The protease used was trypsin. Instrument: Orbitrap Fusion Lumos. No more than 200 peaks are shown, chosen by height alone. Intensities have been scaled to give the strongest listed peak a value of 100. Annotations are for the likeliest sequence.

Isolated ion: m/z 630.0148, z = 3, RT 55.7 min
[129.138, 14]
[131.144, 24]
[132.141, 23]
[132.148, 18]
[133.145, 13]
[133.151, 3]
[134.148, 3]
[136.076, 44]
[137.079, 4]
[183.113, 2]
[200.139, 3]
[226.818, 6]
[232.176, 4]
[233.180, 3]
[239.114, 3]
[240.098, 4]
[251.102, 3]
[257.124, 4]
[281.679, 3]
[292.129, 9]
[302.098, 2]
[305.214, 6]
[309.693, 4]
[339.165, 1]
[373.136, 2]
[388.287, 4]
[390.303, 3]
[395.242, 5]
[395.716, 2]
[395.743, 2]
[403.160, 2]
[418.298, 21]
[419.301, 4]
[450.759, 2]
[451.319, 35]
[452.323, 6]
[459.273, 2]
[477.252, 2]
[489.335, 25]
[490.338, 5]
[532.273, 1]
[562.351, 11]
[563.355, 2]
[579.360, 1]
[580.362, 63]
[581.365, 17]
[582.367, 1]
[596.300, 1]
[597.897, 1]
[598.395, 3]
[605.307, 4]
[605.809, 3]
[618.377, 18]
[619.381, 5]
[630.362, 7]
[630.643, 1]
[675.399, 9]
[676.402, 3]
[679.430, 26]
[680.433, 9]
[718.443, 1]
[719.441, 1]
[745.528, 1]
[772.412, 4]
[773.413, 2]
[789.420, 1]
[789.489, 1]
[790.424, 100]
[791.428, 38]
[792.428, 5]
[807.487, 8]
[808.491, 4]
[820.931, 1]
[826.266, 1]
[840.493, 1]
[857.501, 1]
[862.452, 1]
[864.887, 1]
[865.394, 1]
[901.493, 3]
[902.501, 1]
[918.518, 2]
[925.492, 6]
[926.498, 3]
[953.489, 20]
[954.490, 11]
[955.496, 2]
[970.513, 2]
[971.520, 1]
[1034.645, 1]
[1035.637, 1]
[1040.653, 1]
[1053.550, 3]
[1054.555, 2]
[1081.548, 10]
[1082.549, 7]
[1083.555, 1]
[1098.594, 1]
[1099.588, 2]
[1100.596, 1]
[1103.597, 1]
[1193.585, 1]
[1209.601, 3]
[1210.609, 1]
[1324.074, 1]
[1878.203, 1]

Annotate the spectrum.
- reporter ion, 129.138
- reporter ion, 131.144
- reporter ion, 132.141
- reporter ion, 132.148
- reporter ion, 133.145
- reporter ion, 133.151
- reporter ion, 134.148
- immonium Y, 136.076
- immonium Y 13C, 137.079
- internal QQ, 257.124
- y2-H2O++, 281.679
- internal YQ, 292.129
- internal EGD, 302.098
- intact tag, 305.214
- internal AEGD, 373.136
- a1, 390.303
- y4-H2O++, 395.242
- y4-H2O++ 13C, 395.743
- b1, 418.298
- b1 13C, 419.301
- y1, 451.319
- y1 13C, 452.323
- y5-H2O++, 459.273
- b2, 489.335
- b2 13C, 490.338
- y2-H2O, 562.351
- y2-H2O 13C, 563.355
- y2, 580.362
- y2 13C, 581.365
- y2 13C2, 582.367
- b3, 618.377
- b3 13C, 619.381
- b4, 675.399
- b4 13C, 676.402
- y3, 679.430
- y3 13C, 680.433
- b5-H2O, 772.412
- b5-H2O 13C, 773.413
- b5, 790.424
- b5 13C, 791.428
- b5 13C2, 792.428
- y4, 807.487
- y4 13C, 808.491
- y5-NH3, 918.518
- a6, 925.492
- a6 13C, 926.498
- b6, 953.489
- b6 13C, 954.490
- b6 13C2, 955.496
- a7, 1053.550
- a7 13C, 1054.555
- b7, 1081.548
- b7 13C, 1082.549
- b7 13C2, 1083.555
- b8, 1209.601
- b8 13C, 1210.609

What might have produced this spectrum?
(tmtpro)-LAEGDYQQVEK(tmtpro)
Match probability: 99%

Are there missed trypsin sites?
Missed cleavages: none.